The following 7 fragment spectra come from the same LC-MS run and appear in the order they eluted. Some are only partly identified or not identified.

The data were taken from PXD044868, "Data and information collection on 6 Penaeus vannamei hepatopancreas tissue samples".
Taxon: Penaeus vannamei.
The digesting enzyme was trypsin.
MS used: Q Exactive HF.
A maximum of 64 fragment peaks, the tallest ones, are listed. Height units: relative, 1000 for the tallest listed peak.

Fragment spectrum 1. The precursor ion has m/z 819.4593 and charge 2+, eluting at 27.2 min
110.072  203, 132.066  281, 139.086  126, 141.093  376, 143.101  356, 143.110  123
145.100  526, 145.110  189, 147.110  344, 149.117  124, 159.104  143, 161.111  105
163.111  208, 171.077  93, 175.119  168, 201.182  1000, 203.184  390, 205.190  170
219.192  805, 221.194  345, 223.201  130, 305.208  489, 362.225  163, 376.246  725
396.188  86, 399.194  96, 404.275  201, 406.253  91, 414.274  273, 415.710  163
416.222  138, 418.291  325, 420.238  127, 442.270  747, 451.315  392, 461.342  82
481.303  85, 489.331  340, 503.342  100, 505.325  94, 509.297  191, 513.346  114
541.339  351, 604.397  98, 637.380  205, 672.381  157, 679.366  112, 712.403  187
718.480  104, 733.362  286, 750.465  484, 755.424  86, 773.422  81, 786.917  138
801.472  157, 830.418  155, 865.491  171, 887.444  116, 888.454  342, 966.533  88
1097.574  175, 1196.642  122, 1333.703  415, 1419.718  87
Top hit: [+304.2054]-HVMTN[+0.9840]LGEK[+304.2054] (99%)
Peaks accounted for:
110.072  203 (H immonium), 132.066  281 (none), 139.086  126 (none), 141.093  376 (none), 143.101  356 (none), 143.110  123 (none)
145.100  526 (none), 145.110  189 (none), 147.110  344 (none), 149.117  124 (none), 159.104  143 (none), 161.111  105 (none)
163.111  208 (none), 171.077  93 (none), 175.119  168 (none), 201.182  1000 (none), 203.184  390 (none), 205.190  170 (none)
219.192  805 (none), 221.194  345 (none), 223.201  130 (none), 305.208  489 (none), 362.225  163 (none), 376.246  725 (none)
396.188  86 (none), 399.194  96 (none), 404.275  201 (none), 406.253  91 (none), 414.274  273 (a1), 415.710  163 (none)
416.222  138 (none), 418.291  325 (none), 420.238  127 (none), 442.270  747 (b1), 451.315  392 (y1), 461.342  82 (none)
481.303  85 (none), 489.331  340 (none), 503.342  100 (none), 505.325  94 (none), 509.297  191 (none), 513.346  114 (a2)
541.339  351 (b2), 604.397  98 (none), 637.380  205 (y3), 672.381  157 (b3), 679.366  112 (none), 712.403  187 (none)
718.480  104 (none), 733.362  286 (none), 750.465  484 (y4), 755.424  86 (b4-H2O), 773.422  81 (b4), 786.917  138 (none)
801.472  157 (none), 830.418  155 (none), 865.491  171 (y5), 887.444  116 (none), 888.454  342 (b5), 966.533  88 (y6)
1097.574  175 (y7), 1196.642  122 (y8), 1333.703  415 (none), 1419.718  87 (none)

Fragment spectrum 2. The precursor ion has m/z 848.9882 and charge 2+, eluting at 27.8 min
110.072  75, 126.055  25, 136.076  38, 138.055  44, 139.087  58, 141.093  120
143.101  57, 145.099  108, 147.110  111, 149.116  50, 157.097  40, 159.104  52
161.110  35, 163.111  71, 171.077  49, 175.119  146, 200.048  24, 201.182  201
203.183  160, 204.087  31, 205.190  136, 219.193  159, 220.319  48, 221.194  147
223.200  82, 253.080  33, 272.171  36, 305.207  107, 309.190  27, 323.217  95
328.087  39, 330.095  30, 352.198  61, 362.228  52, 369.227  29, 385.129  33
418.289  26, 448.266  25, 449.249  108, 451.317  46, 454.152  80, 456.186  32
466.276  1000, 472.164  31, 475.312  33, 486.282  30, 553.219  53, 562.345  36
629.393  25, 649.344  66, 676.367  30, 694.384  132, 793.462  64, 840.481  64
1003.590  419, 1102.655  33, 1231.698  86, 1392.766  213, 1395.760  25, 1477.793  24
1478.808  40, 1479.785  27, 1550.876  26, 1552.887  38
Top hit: C[+57.0215]TK[+304.2054]PIVVEPPPR (99%)
Peaks accounted for:
110.072  75 (none), 126.055  25 (none), 136.076  38 (none), 138.055  44 (none), 139.087  58 (none), 141.093  120 (none)
143.101  57 (none), 145.099  108 (none), 147.110  111 (none), 149.116  50 (none), 157.097  40 (none), 159.104  52 (none)
161.110  35 (none), 163.111  71 (none), 171.077  49 (none), 175.119  146 (y1), 200.048  24 (none), 201.182  201 (none)
203.183  160 (none), 204.087  31 (none), 205.190  136 (none), 219.193  159 (none), 220.319  48 (none), 221.194  147 (none)
223.200  82 (none), 253.080  33 (none), 272.171  36 (y2), 305.207  107 (none), 309.190  27 (none), 323.217  95 (none)
328.087  39 (none), 330.095  30 (none), 352.198  61 (y3-NH3), 362.228  52 (none), 369.227  29 (y3), 385.129  33 (none)
418.289  26 (none), 448.266  25 (y4-H2O), 449.249  108 (y4-NH3), 451.317  46 (none), 454.152  80 (none), 456.186  32 (none)
466.276  1000 (y4), 472.164  31 (none), 475.312  33 (none), 486.282  30 (none), 553.219  53 (none), 562.345  36 (none)
629.393  25 (none), 649.344  66 (none), 676.367  30 (b3-H2O), 694.384  132 (b3), 793.462  64 (y7), 840.481  64 (parent-NH3++)
1003.590  419 (b6), 1102.655  33 (b7), 1231.698  86 (b8), 1392.766  213 (none), 1395.760  25 (none), 1477.793  24 (none)
1478.808  40 (none), 1479.785  27 (none), 1550.876  26 (none), 1552.887  38 (none)

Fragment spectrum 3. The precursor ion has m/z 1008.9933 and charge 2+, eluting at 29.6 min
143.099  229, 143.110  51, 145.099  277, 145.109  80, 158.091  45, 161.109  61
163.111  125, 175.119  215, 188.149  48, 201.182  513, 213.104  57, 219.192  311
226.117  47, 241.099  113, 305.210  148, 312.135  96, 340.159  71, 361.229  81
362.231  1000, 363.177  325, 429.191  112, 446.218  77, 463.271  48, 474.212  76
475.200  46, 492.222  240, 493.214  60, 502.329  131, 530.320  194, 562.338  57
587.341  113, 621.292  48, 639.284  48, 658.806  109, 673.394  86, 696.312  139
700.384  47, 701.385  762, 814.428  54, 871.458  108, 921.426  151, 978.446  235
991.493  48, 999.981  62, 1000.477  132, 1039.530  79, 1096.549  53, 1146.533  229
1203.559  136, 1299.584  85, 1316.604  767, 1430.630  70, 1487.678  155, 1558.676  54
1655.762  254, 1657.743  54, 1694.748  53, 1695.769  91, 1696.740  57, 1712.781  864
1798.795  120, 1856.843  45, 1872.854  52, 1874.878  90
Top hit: [+304.2054]-GPAGNP[+15.9949]GPAGPQ[+0.9840]GFQGMR (80%); something else (20%)
Peaks accounted for:
143.099  229 (none), 143.110  51 (none), 145.099  277 (none), 145.109  80 (none), 158.091  45 (y1-NH3), 161.109  61 (none)
163.111  125 (none), 175.119  215 (y1), 188.149  48 (none), 201.182  513 (none), 213.104  57 (none), 219.192  311 (none)
226.117  47 (internal PAG), 241.099  113 (none), 305.210  148 (cleaved tag), 312.135  96 (none), 340.159  71 (internal PAGN), 361.229  81 (none)
362.231  1000 (b1), 363.177  325 (y3), 429.191  112 (none), 446.218  77 (none), 463.271  48 (none), 474.212  76 (y4-NH3)
475.200  46 (none), 492.222  240 (none), 493.214  60 (none), 502.329  131 (a3), 530.320  194 (b3), 562.338  57 (none)
587.341  113 (b4), 621.292  48 (y5-NH3), 639.284  48 (none), 658.806  109 (y13++), 673.394  86 (a5), 696.312  139 (none)
700.384  47 (none), 701.385  762 (b5), 814.428  54 (b6), 871.458  108 (b7), 921.426  151 (y8), 978.446  235 (y9)
991.493  48 (none), 999.981  62 (parent-H2O++), 1000.477  132 (parent-NH3++), 1039.530  79 (b9), 1096.549  53 (b10), 1146.533  229 (y11)
1203.559  136 (y12), 1299.584  85 (y13-NH3), 1316.604  767 (y13), 1430.630  70 (y14), 1487.678  155 (y15), 1558.676  54 (y16)
1655.762  254 (y17), 1657.743  54 (none), 1694.748  53 (none), 1695.769  91 (none), 1696.740  57 (none), 1712.781  864 (none)
1798.795  120 (none), 1856.843  45 (none), 1872.854  52 (none), 1874.878  90 (none)

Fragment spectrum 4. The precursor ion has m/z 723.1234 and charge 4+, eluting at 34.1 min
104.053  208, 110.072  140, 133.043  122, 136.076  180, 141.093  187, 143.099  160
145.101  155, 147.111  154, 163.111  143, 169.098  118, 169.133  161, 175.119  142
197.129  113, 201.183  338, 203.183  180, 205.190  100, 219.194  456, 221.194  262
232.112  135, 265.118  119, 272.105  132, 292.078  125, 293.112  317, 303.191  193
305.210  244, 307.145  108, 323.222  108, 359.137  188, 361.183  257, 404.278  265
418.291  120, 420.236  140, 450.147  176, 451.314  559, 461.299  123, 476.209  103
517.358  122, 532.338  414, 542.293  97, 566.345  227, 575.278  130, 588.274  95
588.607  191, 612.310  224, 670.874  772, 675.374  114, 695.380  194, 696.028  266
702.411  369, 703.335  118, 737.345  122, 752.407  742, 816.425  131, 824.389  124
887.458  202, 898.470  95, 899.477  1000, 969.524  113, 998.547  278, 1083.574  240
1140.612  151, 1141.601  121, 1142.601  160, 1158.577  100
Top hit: [+304.2054]-VGAP[+15.9949]GPP[+15.9949]GPP[+15.9949]GP[+15.9949]P[+15.9949]GESAPVAIQVDGER (30%); [+304.2054]-VGAP[+15.9949]GPP[+15.9949]GP[+15.9949]P[+15.9949]GPP[+15.9949]GESAPVAIQVDGER (30%); something else (40%)
Peaks accounted for under the best match:
104.053  208 (none), 110.072  140 (none), 133.043  122 (none), 136.076  180 (none), 141.093  187 (none), 143.099  160 (none)
145.101  155 (none), 147.111  154 (none), 163.111  143 (none), 169.098  118 (none), 169.133  161 (none), 175.119  142 (y1)
197.129  113 (none), 201.183  338 (none), 203.183  180 (none), 205.190  100 (none), 219.194  456 (none), 221.194  262 (none)
232.112  135 (none), 265.118  119 (none), 272.105  132 (none), 292.078  125 (none), 293.112  317 (none), 303.191  193 (none)
305.210  244 (cleaved tag), 307.145  108 (none), 323.222  108 (none), 359.137  188 (none), 361.183  257 (y3), 404.278  265 (b1)
418.291  120 (none), 420.236  140 (none), 450.147  176 (none), 451.314  559 (none), 461.299  123 (b2), 476.209  103 (y4)
517.358  122 (none), 532.338  414 (b3), 542.293  97 (y10++), 566.345  227 (none), 575.278  130 (y5), 588.274  95 (none)
588.607  191 (none), 612.310  224 (none), 670.874  772 (none), 675.374  114 (none), 695.380  194 (none), 696.028  266 (none)
702.411  369 (b5), 703.335  118 (y6), 737.345  122 (none), 752.407  742 (none), 816.425  131 (y7), 824.389  124 (none)
887.458  202 (y8), 898.470  95 (none), 899.477  1000 (none), 969.524  113 (b8), 998.547  278 (none), 1083.574  240 (y10)
1140.612  151 (none), 1141.601  121 (none), 1142.601  160 (none), 1158.577  100 (none)

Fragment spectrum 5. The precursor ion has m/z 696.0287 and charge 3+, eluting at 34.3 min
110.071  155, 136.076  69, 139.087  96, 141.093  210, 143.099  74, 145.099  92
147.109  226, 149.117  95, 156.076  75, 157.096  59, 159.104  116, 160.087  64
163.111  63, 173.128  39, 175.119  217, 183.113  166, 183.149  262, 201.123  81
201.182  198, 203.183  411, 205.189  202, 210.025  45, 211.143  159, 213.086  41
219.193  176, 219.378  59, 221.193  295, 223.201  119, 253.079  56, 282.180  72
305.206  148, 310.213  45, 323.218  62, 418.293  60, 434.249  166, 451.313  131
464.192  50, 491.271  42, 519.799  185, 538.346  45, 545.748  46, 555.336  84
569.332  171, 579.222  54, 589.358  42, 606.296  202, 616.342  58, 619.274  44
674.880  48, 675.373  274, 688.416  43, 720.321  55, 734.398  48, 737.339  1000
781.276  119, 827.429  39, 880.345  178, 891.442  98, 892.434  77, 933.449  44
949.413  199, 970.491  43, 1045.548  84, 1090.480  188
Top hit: [+304.2054]-EGDK[+304.2054]VPDPTNCFR (99%)
Peaks accounted for:
110.071  155 (none), 136.076  69 (none), 139.087  96 (none), 141.093  210 (none), 143.099  74 (none), 145.099  92 (none)
147.109  226 (none), 149.117  95 (none), 156.076  75 (none), 157.096  59 (none), 159.104  116 (none), 160.087  64 (none)
163.111  63 (none), 173.128  39 (none), 175.119  217 (y1), 183.113  166 (none), 183.149  262 (none), 201.123  81 (none)
201.182  198 (none), 203.183  411 (none), 205.189  202 (none), 210.025  45 (none), 211.143  159 (none), 213.086  41 (none)
219.193  176 (none), 219.378  59 (none), 221.193  295 (none), 223.201  119 (none), 253.079  56 (none), 282.180  72 (none)
305.206  148 (none), 310.213  45 (none), 323.218  62 (none), 418.293  60 (none), 434.249  166 (b1), 451.313  131 (none)
464.192  50 (none), 491.271  42 (b2), 519.799  185 (b4++), 538.346  45 (none), 545.748  46 (none), 555.336  84 (none)
569.332  171 (b5++), 579.222  54 (none), 589.358  42 (none), 606.296  202 (b3), 616.342  58 (none), 619.274  44 (none)
674.880  48 (none), 675.373  274 (b7++), 688.416  43 (none), 720.321  55 (none), 734.398  48 (none), 737.339  1000 (y6)
781.276  119 (none), 827.429  39 (none), 880.345  178 (none), 891.442  98 (none), 892.434  77 (none), 933.449  44 (none)
949.413  199 (y8), 970.491  43 (none), 1045.548  84 (none), 1090.480  188 (none)

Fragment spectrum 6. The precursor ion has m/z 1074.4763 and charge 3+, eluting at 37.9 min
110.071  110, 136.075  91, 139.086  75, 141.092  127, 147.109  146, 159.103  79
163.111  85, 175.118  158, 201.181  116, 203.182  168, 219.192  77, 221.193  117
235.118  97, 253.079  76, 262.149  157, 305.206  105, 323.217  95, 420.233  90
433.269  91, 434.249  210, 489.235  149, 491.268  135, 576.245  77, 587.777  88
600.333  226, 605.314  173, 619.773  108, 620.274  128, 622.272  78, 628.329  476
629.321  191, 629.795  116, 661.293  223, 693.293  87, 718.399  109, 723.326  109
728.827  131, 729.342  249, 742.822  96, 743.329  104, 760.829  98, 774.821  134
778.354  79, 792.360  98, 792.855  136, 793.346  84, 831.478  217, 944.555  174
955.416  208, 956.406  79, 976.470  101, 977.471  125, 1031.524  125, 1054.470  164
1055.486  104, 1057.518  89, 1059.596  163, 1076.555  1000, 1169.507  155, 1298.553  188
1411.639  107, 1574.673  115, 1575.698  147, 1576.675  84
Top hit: [+304.2054]-ESHPHDM[+15.9949]N[+0.9840]MYVFIEDVTMTSGSESR isolated at M+1 (45%); [+304.2054]-ESHPHDM[+15.9949]NMYVFIEDVTMTSGSESR isolated at M+2 (20%); [+304.2054]-ESHPHDMNM[+15.9949]YVFIEDVTMTSGSESR isolated at M+2 (15%); something else (20%)
Peaks accounted for under the best match:
110.071  110 (H immonium), 136.075  91 (Y immonium), 139.086  75 (none), 141.092  127 (none), 147.109  146 (none), 159.103  79 (none)
163.111  85 (none), 175.118  158 (y1), 201.181  116 (none), 203.182  168 (none), 219.192  77 (none), 221.193  117 (none)
235.118  97 (none), 253.079  76 (none), 262.149  157 (y2), 305.206  105 (none), 323.217  95 (none), 420.233  90 (none)
433.269  91 (none), 434.249  210 (b1), 489.235  149 (none), 491.268  135 (none), 576.245  77 (y11-H2O++), 587.777  88 (none)
600.333  226 (none), 605.314  173 (none), 619.773  108 (none), 620.274  128 (none), 622.272  78 (y6), 628.329  476 (none)
629.321  191 (none), 629.795  116 (none), 661.293  223 (none), 693.293  87 (none), 718.399  109 (none), 723.326  109 (y7)
728.827  131 (none), 729.342  249 (none), 742.822  96 (none), 743.329  104 (none), 760.829  98 (none), 774.821  134 (none)
778.354  79 (none), 792.360  98 (none), 792.855  136 (none), 793.346  84 (none), 831.478  217 (none), 944.555  174 (none)
955.416  208 (y9), 956.406  79 (none), 976.470  101 (none), 977.471  125 (none), 1031.524  125 (none), 1054.470  164 (y10)
1055.486  104 (none), 1057.518  89 (none), 1059.596  163 (none), 1076.555  1000 (none), 1169.507  155 (y11), 1298.553  188 (y12)
1411.639  107 (y13), 1574.673  115 (none), 1575.698  147 (none), 1576.675  84 (none)

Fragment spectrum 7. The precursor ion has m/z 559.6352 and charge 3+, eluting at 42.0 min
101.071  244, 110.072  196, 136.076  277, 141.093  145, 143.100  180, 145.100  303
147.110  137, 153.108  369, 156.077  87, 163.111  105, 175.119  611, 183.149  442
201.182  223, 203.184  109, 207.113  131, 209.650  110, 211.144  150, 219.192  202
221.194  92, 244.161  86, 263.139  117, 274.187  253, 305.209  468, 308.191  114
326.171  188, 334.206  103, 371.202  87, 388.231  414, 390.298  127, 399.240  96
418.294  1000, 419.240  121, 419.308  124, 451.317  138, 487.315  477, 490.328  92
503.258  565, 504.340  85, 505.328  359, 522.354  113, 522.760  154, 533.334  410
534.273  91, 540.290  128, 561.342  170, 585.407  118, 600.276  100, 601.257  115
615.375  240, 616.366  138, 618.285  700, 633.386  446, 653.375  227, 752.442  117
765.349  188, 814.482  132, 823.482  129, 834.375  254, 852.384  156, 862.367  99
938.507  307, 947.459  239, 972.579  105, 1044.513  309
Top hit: [+304.2054]-LSQPLSFN[-17.0265]DNVR (70%); something else (30%)
Peaks accounted for:
101.071  244 (Q immonium), 110.072  196 (none), 136.076  277 (none), 141.093  145 (none), 143.100  180 (none), 145.100  303 (none)
147.110  137 (none), 153.108  369 (none), 156.077  87 (none), 163.111  105 (none), 175.119  611 (y1), 183.149  442 (internal PL-CO)
201.182  223 (none), 203.184  109 (none), 207.113  131 (none), 209.650  110 (none), 211.144  150 (internal PL), 219.192  202 (none)
221.194  92 (none), 244.161  86 (none), 263.139  117 (none), 274.187  253 (y2), 305.209  468 (none), 308.191  114 (none)
326.171  188 (none), 334.206  103 (none), 371.202  87 (y3-NH3), 388.231  414 (y3), 390.298  127 (a1), 399.240  96 (none)
418.294  1000 (b1), 419.240  121 (none), 419.308  124 (none), 451.317  138 (none), 487.315  477 (b2-H2O), 490.328  92 (none)
503.258  565 (y4), 504.340  85 (none), 505.328  359 (b2), 522.354  113 (none), 522.760  154 (y9++), 533.334  410 (none)
534.273  91 (none), 540.290  128 (none), 561.342  170 (none), 585.407  118 (none), 600.276  100 (y5), 601.257  115 (none)
615.375  240 (b3-H2O), 616.366  138 (b3-NH3), 618.285  700 (none), 633.386  446 (b3), 653.375  227 (none), 752.442  117 (none)
765.349  188 (none), 814.482  132 (none), 823.482  129 (none), 834.375  254 (y7), 852.384  156 (none), 862.367  99 (none)
938.507  307 (none), 947.459  239 (y8), 972.579  105 (none), 1044.513  309 (y9)